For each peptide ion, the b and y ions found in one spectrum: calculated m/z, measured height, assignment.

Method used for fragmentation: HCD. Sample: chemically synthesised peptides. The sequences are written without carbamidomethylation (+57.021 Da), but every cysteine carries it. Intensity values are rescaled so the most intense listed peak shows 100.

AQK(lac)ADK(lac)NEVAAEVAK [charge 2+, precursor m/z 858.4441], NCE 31
147.113 21.6 (y1)
200.103 43.4 (b2)
218.150 40.5 (y2)
317.218 30.2 (y3)
400.219 100.0 (b3)
446.261 21.9 (y4)
471.256 13.6 (b4)
515.246 8.6 (b8++)
517.298 19.4 (y5)
565.806 2.8 (y10++)
586.283 5.1 (b5)
588.335 48.1 (y6)
600.299 6.1 (b10++)
687.404 22.7 (y7)
758.896 3.8 (y13++)
786.399 3.4 (b6)
816.446 33.7 (y8)
822.926 4.5 (y14++)
900.442 1.2 (b7)
930.489 36.0 (y9)
1029.485 7.1 (b8)
1130.605 24.7 (y10)
1245.632 53.3 (y11)
1270.627 1.7 (b11)
1316.669 72.7 (y12)
1399.670 2.8 (b12)
1498.738 3.7 (b13)
1516.785 26.0 (y13)

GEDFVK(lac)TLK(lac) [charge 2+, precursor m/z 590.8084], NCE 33
187.071 20.0 (b2)
219.134 100.0 (y1)
302.098 31.5 (b3)
332.218 42.9 (y2)
433.266 16.3 (y3)
449.167 8.3 (b4)
548.235 6.0 (b5)
633.382 11.4 (y4)
748.351 2.2 (b6)
849.399 2.1 (b7)

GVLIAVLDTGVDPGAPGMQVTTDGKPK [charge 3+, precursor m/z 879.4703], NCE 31
147.113 7.9 (y1)
157.097 25.3 (b2)
244.166 35.9 (y2)
270.181 100.0 (b3)
372.261 2.0 (y3)
373.706 0.5 (y7++)
383.265 21.6 (b4)
423.240 0.2 (y8++)
429.282 18.6 (y4)
454.302 35.1 (b5)
487.269 2.6 (y9++)
544.309 2.5 (y5)
553.371 27.7 (b6)
629.827 43.3 (y12++)
645.357 8.9 (y6)
665.345 7.5 (y13++)
666.455 5.0 (b7)
693.856 1.4 (y14++)
742.382 67.5 (y15++)
746.404 17.8 (y7)
781.482 0.7 (b8)
799.896 7.3 (y16++)
845.473 7.9 (y8)
849.430 1.5 (y17++)
877.941 4.6 (y18++)
882.529 3.5 (b9)
928.465 11.3 (y19++)
939.551 1.5 (b10)
973.531 6.0 (y9)
985.978 10.7 (y20++)
1038.619 1.5 (b11)
1042.520 7.8 (y21++)
1092.054 1.6 (y22++)
1104.572 2.1 (y10)
1127.573 6.6 (y23++)
1153.646 0.3 (b12)
1161.593 4.9 (y11)
1184.115 1.5 (y24++)
1258.646 71.1 (y12)
1329.683 4.6 (y13)
1378.758 0.6 (b15)
1386.705 6.7 (y14)
1483.757 36.0 (y15)
1598.784 11.3 (y16)
1697.853 0.3 (y17)
1754.874 0.7 (y18)
1855.922 0.2 (y19)
1970.949 0.1 (y20)

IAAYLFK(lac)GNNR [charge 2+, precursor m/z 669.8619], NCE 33
175.119 11.6 (y1)
185.128 48.1 (b2)
256.166 37.0 (b3)
289.162 2.5 (y2)
330.675 1.9 (y5++)
403.205 3.1 (y3)
404.209 5.8 (y6++)
419.229 15.2 (b4)
460.226 42.1 (y4)
460.751 3.2 (y7++)
532.313 2.6 (b5)
660.342 39.9 (y5)
807.411 100.0 (y6)
920.495 68.7 (y7)
1083.558 39.7 (y8)
1154.595 39.6 (y9)
1225.632 20.7 (y10)